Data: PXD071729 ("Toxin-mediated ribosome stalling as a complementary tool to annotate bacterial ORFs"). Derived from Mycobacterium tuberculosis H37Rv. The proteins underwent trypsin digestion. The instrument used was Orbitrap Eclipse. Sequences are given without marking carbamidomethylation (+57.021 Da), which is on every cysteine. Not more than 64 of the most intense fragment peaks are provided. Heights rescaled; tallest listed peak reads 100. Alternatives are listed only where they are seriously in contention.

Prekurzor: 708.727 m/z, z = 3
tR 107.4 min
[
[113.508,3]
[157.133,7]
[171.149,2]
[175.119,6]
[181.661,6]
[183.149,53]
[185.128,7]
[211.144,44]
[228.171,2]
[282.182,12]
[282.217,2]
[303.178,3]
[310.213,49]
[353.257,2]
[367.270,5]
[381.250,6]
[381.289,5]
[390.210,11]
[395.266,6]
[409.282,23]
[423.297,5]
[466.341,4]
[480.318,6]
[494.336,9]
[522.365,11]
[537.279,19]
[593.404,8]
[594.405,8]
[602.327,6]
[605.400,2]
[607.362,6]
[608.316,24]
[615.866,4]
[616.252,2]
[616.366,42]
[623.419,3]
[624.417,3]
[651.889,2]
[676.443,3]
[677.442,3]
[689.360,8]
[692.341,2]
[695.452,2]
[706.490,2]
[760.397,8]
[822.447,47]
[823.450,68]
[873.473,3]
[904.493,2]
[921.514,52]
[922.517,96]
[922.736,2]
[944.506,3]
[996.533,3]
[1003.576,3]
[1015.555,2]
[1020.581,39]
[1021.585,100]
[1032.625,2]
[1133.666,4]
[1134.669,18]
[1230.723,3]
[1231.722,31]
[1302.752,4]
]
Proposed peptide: AVGELTPSVAALAALASPGSVSR
Posterior probability: 0.90
Mods: none
Matched intensity: 4%
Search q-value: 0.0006
From protein: 3-phosphoshikimate 1-carboxyvinyltransferase (aroA, P9WPY5)
Species: Mycobacterium tuberculosis
Measured neutral mass: 2123.159 Da
Fragment matches:
175.12,y(1)
602.33,y(6)
689.36,y(7)
760.40,y(8)
873.47,y(9)
996.53,b(11)
1015.56,y(11)